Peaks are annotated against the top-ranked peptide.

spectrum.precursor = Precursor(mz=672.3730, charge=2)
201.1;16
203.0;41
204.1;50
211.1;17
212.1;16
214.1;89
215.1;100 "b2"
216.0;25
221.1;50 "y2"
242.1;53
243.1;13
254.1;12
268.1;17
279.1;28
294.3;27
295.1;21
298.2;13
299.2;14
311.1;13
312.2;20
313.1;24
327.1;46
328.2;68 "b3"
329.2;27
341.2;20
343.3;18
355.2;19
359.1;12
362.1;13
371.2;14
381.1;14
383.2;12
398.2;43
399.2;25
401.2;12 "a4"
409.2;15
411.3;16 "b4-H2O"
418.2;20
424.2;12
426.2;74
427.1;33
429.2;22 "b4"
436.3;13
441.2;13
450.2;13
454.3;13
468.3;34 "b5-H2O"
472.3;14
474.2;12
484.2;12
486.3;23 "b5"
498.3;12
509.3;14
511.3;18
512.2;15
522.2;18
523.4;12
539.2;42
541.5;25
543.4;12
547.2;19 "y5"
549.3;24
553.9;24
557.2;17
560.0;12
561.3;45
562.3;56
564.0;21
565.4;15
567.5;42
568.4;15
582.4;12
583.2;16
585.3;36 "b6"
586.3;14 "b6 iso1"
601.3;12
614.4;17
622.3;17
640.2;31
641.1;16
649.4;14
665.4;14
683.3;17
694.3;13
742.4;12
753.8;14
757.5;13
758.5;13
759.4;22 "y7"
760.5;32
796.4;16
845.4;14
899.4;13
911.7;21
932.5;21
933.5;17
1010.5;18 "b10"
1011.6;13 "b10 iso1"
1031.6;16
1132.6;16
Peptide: TILTGVPDNVITT
ID confidence: 0.99
PTMs: none
Monoisotopic mass: 1342.7344 Da
Share of listed intensity explained: 19%
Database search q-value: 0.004
Cleavage: one end was not made by the enzyme
Order not fixed by the main ion series: T1-I2, P7-D8, N9-V10

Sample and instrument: Species sampled: Arabidopsis thaliana. Digestion protease: trypsin. Recorded with HCD fragmentation (instrument: Orbitrap Fusion). Low-resolution MS/MS; allow 0.5 m/z on fragment masses.